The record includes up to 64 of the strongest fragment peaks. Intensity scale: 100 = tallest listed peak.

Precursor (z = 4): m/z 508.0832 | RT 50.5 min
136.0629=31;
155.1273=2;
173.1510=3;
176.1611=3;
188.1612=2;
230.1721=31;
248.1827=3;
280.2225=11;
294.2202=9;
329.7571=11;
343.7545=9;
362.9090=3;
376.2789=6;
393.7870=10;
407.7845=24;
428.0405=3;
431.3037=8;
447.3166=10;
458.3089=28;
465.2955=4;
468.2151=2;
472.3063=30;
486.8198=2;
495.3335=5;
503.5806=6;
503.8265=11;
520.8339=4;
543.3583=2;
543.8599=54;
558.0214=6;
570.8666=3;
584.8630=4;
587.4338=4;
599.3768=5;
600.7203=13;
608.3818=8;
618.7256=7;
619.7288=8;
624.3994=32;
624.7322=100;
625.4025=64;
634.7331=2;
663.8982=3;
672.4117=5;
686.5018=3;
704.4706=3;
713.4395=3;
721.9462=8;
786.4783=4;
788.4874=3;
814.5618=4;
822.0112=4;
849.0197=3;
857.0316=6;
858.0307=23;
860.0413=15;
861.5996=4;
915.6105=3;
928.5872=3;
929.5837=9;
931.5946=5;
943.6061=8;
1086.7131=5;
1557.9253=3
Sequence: (+229.16)-K(+229.16)VQEPQGK(+229.16)AK(+229.16)
Reliability: confident, 99%
Modifications: a TMT 6/10/11-plex tag on the N-terminus, a TMT 6/10/11-plex tag on K1, a TMT 6/10/11-plex tag on K8 and a TMT 6/10/11-plex tag on K10; Molecular formula: C80[13C]16H165N19[15N]4O23; Calculated mass: 2028.2867 Da; Precursor error: +8.4 ppm; Explained intensity: 40%; Backbone bonds with an ion: 8 of 9; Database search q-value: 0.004; Measured neutral mass: 2028.304 Da; Residues the ladder does not order: G7-K8
Assigned peaks:
| m/z | ion |
|---|---|
| 230.1721 | tag ion |
| 294.2202 | b1++ |
| 343.7545 | b2++ |
| 362.9090 | y6+++ |
| 376.2789 | y1 |
| 407.7845 | b3++ |
| 431.3037 | y4++ |
| 447.3166 | y2 |
| 472.3063 | b4++ |
| 486.8198 | y5-NH3++ |
| 495.3335 | y5++ |
| 503.5806 | precursor-H2O++++ |
| 503.8265 | precursor-NH3++++ |
| 520.8339 | b5++ |
| 543.8599 | y6++ |
| 584.8630 | b6++ |
| 587.4338 | b1 |
| 599.3768 | y7-H2O++ |
| 608.3818 | y7++ |
| 663.8982 | y8-NH3++ |
| 672.4117 | y8++ |
| 686.5018 | b2 |
| 713.4395 | y9-NH3++ |
| 721.9462 | y9++ |
| 814.5618 | b3 |
| 861.5996 | y4 |
| 915.6105 | a4 |
| 943.6061 | b4 |
| 1086.7131 | y6 |

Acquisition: In terms of species, the sample is from Homo sapiens. Sample details: strain: SK-MEL-28; material: melanoma cells. Enzyme: trypsin. Note that the data were acquired on Orbitrap Exploris 480 with HCD fragmentation.